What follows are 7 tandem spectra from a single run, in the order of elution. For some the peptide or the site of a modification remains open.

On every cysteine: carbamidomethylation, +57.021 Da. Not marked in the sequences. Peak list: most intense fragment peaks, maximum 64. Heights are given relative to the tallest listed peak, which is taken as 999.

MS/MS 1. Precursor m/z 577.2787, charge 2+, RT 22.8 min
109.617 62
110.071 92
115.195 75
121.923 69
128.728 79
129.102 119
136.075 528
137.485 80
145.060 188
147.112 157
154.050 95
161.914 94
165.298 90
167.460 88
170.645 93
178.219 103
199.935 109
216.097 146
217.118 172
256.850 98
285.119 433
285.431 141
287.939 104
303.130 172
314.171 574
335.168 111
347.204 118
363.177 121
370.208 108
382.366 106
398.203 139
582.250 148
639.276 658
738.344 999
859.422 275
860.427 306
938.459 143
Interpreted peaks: {"y1-H2O+": 129.102, "b2+": 145.060, "y1+": 147.112, "b3+": 216.097, "b4-H2O+": 285.119, "b4+": 303.130, "b5-H2O+": 398.203, "y5+": 582.250, "y6+": 639.276, "y7+": 738.344, "y9+": 938.459}
Suggested sequence: SGASIVGGM(+31.99)SQK
Assignment confidence: good
Chemical formula: C45H80N14O19S
Monoisotopic mass: 1152.5445 Da
From protein: Undecaprenyl-diphosphatase (uppP, Q9RB37)
Residues: 156-167
Residues whose order the peaks leave open: S1-G2, G8-Q11

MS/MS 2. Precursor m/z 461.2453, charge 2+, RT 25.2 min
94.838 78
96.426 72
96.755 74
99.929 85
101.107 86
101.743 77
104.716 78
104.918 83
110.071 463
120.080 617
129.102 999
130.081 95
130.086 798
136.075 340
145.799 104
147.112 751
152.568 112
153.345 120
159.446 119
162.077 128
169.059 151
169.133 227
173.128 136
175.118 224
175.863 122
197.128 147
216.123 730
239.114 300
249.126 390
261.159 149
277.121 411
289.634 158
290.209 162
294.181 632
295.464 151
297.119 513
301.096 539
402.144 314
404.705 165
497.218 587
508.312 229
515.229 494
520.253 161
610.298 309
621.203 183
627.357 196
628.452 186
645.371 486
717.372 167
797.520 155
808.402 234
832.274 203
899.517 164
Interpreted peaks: {"immonium K": 101.107, "immonium H": 110.071, "immonium F": 120.080, "y1-H2O+": 129.102, "y1-NH3+": 130.086, "y1+": 147.112, "int HT": 239.114, "a2+": 249.126, "int IF": 261.159, "b2+": 277.121, "y2+": 294.181, "int M(+31.99)H": 301.096, "int M(+31.99)HT": 402.144, "y6++": 404.705, "b4-H2O+": 497.218, "y4+": 508.312, "b4+": 515.229, "b5-H2O+": 610.298, "y5-H2O+": 627.357, "y5+": 645.371, "y6+": 808.402}
Suggested sequence: LM(+31.99)HTIFK
Assignment confidence: good
Chemical formula: C42H68N10O11S
Monoisotopic mass: 920.4790 Da
From protein: Transcriptional regulator, AsnC family (Fjoh_2805, A5FG46)
Residues: 151-157
Residues whose order the peaks leave open: none

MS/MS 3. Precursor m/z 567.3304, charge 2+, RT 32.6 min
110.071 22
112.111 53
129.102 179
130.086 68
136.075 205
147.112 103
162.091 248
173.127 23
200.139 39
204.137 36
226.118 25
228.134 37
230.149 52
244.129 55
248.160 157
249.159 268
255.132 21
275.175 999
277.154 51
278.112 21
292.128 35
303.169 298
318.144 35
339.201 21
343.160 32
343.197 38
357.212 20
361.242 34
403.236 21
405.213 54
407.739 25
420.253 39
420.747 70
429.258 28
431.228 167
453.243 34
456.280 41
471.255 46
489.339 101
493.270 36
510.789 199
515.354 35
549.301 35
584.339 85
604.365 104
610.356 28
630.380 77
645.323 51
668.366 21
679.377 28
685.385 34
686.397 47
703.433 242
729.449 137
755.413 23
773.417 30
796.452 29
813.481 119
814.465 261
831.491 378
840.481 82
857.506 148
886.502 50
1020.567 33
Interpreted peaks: no assignments
Suggested sequence: unknown

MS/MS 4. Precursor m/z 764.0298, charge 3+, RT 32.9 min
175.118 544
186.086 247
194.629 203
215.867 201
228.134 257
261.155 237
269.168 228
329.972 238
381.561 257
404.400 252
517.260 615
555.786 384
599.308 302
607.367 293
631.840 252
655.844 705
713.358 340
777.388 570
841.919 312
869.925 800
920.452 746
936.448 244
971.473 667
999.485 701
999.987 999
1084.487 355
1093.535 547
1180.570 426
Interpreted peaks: {"y1+": 175.118, "int GQ": 186.086, "y8++": 555.786, "y9++": 599.308, "y4+": 607.367, "y10++": 655.844, "y11++": 713.358, "y12++": 777.388, "y14++": 869.925, "y15++": 920.452, "y17++": 999.485, "y17++ isotope": 999.987, "y8-NH3+": 1093.535, "y9-NH3+": 1180.570}
Suggested sequence: AGYGTTGQQDISPQYDYLRR picked at isotope +1
Assignment confidence: good
Chemical formula: C99H149N29O34
Monoisotopic mass: 2288.0822 Da
From protein: SusC-like TonB-dependent receptor (Fjoh_1405, A5FK31)
Residues: 624-643
Residues whose order the peaks leave open: A1-Y3, G4-T5, G7-Q8, P13-D16, Y17-R19

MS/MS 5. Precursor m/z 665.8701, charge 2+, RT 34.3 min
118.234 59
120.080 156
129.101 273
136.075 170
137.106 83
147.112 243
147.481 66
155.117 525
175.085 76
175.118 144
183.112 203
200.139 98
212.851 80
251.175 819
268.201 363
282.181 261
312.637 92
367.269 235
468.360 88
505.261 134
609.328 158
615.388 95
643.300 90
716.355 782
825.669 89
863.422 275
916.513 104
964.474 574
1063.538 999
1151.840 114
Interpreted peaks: {"immonium F": 120.080, "y1-H2O+": 129.101, "y1+": 147.112, "y2-H2O+": 200.139, "b2-NH3+": 251.175, "b2+": 268.201, "b3+": 367.269, "y5+": 505.261, "b5+": 615.388, "y7+": 716.355, "y8+": 863.422, "y9+": 964.474, "y10+": 1063.538}
Suggested sequence: (+26.02)-IKVTFPNGTEAK
Assignment confidence: tentative

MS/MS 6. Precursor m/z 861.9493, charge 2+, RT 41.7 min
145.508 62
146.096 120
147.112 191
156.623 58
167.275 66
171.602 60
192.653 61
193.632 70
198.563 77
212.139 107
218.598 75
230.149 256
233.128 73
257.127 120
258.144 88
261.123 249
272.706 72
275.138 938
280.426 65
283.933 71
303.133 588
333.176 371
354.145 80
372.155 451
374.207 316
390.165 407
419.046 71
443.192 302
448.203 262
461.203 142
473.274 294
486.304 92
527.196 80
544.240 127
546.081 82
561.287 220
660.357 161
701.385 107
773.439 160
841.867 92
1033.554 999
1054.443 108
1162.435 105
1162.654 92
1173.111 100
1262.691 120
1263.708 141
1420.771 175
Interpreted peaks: {"y1+": 147.112, "int TK-H2O": 212.139, "int TK": 230.149, "int PY-CO": 233.128, "y2-H2O+": 258.144, "int PY": 261.123, "a2+": 275.138, "b2+": 303.133, "y3+": 333.176, "b3-H2O+": 372.155, "int PYI": 374.207, "b3+": 390.165, "b4-H2O+": 443.192, "y4+": 448.203, "b4+": 461.203, "int PYIV": 473.274, "b5-H2O+": 544.240, "y5+": 561.287, "y6+": 660.357, "int PYIVID": 701.385, "y7+": 773.439, "y9+": 1033.554, "y11+": 1262.691, "y13+": 1420.771}
Suggested sequence: (+26.02)-EFSATKPYIVIDGEK
Assignment confidence: good
Monoisotopic mass: 1721.8876 Da
From protein: Protein translocase subunit SecA (secA, A5F9W6)
Residues: 139-153
Residues whose order the peaks leave open: E1-F2, T5-K6, P7-Y8, G13-E14

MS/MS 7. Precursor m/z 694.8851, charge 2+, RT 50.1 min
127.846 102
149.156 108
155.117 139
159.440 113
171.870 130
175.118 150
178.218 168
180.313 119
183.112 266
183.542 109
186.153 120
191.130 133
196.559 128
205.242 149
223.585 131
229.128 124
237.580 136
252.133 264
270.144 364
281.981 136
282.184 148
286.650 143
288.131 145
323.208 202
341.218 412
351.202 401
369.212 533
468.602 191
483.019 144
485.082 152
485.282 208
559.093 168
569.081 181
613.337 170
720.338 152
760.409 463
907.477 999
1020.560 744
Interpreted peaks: {"a2+": 155.117, "y1+": 175.118, "b2+": 183.112, "b3-H2O+": 252.133, "b3+": 270.144, "a4+": 341.218, "b4-H2O+": 351.202, "b4+": 369.212, "y5+": 485.282, "y6+": 613.337, "y7+": 760.409, "y8+": 907.477, "y9+": 1020.560}
Suggested sequence: (+26.02)-VGSVIFFQGGPVR
Assignment confidence: good
Monoisotopic mass: 1387.7612 Da
From protein: beta-N-acetylhexosaminidase (Fjoh_4819, A5FAE4)
Residues: 107-119
Residues whose order the peaks leave open: V1-G2, G9-V12

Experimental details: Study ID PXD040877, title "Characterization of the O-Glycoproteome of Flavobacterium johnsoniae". Sampled organism(s): Flavobacterium johnsoniae UW101. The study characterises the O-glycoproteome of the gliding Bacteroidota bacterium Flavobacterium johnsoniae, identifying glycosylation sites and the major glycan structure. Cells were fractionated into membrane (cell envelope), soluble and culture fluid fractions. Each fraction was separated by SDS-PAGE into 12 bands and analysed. Experimental condition: strain: UW101; extract: SDS-PAGE gel bands, trypsin digest. Proteolysis was carried out with trypsin. Instrument for these spectra: Orbitrap Fusion Lumos.